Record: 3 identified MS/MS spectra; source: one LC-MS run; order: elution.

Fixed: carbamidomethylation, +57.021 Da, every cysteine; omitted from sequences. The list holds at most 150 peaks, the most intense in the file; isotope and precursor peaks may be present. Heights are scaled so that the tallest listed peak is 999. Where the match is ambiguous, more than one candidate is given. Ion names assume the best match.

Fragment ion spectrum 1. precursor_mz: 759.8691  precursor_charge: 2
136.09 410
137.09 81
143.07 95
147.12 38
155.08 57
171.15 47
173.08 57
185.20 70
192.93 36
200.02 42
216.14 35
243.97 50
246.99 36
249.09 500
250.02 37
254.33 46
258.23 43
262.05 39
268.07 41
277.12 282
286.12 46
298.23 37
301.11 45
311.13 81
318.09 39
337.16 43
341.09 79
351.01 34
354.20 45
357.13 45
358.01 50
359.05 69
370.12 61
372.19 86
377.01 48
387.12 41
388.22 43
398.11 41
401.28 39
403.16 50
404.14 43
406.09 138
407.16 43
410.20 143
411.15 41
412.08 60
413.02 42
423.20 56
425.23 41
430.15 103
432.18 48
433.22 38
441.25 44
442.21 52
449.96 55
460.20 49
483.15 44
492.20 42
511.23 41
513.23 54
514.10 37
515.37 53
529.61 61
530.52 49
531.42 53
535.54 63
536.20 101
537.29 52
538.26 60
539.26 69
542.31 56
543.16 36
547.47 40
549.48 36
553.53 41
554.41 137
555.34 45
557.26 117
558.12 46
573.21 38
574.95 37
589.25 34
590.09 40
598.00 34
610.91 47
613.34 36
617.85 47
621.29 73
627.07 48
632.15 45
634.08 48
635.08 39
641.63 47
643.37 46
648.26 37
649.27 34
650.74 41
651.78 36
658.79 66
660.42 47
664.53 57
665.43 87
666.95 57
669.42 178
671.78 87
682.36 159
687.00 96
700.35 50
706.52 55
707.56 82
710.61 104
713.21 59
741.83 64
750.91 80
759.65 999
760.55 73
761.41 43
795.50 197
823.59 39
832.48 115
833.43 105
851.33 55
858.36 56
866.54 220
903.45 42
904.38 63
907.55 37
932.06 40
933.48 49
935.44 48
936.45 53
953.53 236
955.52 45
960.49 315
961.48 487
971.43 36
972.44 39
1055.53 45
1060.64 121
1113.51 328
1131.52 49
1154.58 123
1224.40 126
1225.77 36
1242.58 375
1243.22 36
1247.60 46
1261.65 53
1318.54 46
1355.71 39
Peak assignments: 155.08 [y1] | 249.09 [a2] | 254.33 [y2] | 277.12 [b2] | 311.13 [y3] | 388.22 [b3-H2O] | 538.26 [a4] | 554.41 [y5] | 555.34 [y5 13C] | 557.26 [y10++] | 669.42 [y12-H2O++] | 682.36 [y6] | 750.91 [precursor-H2O++] | 795.50 [y7] | 866.54 [y8] | 936.45 [y9-NH3] | 953.53 [y9] | 1113.51 [y10] | 1242.58 [y11] | 1355.71 [y12]
Proposed sequence: YLECSALQQDGVK[Label:13C(6)15N(2)], 99%

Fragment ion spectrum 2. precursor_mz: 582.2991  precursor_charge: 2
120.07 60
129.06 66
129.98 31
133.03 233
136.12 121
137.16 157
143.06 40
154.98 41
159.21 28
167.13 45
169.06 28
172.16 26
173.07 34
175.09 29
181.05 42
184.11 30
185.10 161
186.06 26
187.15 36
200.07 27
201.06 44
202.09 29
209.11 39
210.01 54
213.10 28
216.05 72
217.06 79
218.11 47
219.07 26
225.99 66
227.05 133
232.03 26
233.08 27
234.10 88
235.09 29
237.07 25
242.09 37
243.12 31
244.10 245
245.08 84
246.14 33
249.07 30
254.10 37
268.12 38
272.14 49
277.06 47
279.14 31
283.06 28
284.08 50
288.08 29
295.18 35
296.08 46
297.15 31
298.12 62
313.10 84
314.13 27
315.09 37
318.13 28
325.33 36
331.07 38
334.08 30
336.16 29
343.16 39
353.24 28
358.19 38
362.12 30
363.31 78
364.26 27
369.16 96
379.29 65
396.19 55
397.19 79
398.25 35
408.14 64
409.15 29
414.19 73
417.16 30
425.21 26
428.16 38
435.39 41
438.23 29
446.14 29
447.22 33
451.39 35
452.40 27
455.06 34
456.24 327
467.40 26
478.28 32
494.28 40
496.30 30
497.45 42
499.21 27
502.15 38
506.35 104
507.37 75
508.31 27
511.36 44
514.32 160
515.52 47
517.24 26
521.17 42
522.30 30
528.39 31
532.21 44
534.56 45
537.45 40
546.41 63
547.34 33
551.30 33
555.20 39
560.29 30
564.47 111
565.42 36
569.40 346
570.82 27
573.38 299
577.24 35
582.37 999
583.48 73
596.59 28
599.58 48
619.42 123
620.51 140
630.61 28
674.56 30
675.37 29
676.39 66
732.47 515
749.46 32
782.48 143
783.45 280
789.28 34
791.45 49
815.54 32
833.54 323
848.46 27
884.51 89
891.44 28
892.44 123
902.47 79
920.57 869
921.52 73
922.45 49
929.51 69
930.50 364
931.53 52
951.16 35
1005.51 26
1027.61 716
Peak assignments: 136.12 [imm(Y)] | 167.13 [y1-H2O] | 185.10 [y1] | 216.05 [a2] | 227.05 [b2-NH3] | 244.10 [b2] | 313.10 [b3-H2O] | 331.07 [b3] | 369.16 [y3] | 414.19 [b4-H2O] | 456.24 [y4] | 569.40 [y5] | 573.38 [precursor-H2O++] | 577.24 [b5-H2O] | 732.47 [y6] | 833.54 [y7] | 902.47 [y8-H2O] | 920.57 [y8] | 921.52 [y8 13C]
Proposed sequence: DQSTYISAIR[Label:13C(6)15N(4)], 99%

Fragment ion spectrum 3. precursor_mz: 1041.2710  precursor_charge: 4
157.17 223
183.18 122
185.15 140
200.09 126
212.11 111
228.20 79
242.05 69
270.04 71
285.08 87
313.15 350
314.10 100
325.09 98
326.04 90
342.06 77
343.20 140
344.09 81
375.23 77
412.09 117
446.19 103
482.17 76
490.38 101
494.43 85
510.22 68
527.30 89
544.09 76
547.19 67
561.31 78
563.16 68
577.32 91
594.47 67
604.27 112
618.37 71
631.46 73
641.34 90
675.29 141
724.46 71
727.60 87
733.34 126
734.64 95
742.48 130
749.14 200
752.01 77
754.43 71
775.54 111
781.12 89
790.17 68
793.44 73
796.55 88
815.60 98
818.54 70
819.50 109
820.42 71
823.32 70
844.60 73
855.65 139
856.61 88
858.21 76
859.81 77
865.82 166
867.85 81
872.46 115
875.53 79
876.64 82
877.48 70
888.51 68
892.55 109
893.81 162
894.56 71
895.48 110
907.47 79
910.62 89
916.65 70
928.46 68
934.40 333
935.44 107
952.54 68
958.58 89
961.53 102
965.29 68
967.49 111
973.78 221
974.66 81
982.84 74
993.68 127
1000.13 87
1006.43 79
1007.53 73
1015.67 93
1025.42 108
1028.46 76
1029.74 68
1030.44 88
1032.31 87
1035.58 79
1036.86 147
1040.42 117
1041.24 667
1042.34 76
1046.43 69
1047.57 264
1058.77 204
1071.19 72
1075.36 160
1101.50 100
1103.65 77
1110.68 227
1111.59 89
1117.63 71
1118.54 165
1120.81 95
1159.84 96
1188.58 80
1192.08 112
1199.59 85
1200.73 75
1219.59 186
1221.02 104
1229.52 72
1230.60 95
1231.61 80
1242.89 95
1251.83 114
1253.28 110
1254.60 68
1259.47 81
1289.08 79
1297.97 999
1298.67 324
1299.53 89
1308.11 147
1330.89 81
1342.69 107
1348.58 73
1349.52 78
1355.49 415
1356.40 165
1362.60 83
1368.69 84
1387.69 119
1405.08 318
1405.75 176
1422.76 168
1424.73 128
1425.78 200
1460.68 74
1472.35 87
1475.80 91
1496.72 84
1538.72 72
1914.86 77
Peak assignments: 185.15 [y1] | 228.20 [a3] | 577.32 [b6] | 604.27 [y5] | 618.37 [b12++] | 675.29 [b13++] | 733.34 [y6] | 749.14 [b14++] | 775.54 [b8] | 876.64 [b9] | 934.40 [y8] | 935.44 [y8 13C] | 961.53 [b18++] | 1015.67 [b29+++] | 1030.44 [y9-NH3 or b19++] | 1036.86 [precursor-H2O++++] | 1047.57 [y9] | 1101.50 [y10-NH3] | 1118.54 [y10] | 1120.81 [b11 or y21++] | 1219.59 [y11] | 1251.83 [b23++] | 1308.11 [b24++] | 1342.69 [b25-H2O++] | 1349.52 [b13] | 1387.69 [b26++] | 1422.76 [b27++] | 1460.68 [y14] | 1472.35 [b28++] | 1496.72 [b14]
Proposed sequence: AALPSHVVTMLDNFPTNLHPMSQLSAAVTALNSESNFAR[Label:13C(6)15N(4)], 98%

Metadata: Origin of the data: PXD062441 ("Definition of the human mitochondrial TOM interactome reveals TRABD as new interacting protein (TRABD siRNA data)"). Organism: Homo sapiens. The study maps the human mitochondrial TOM complex interactome and identifies TRABD as a new interactor. In this dataset, HEK293 cells were treated with TRABD siRNA or non-targeting siRNA, SILAC labelled, and lysates were mixed to measure the effect of TRABD knockdown on the cellular proteome, in four biological replicates with a label switch. The digestion used trypsin. Instrument and fragmentation method: Orbitrap Ascend, HCD. Fragments were measured at unit resolution, so match them within 0.5 m/z.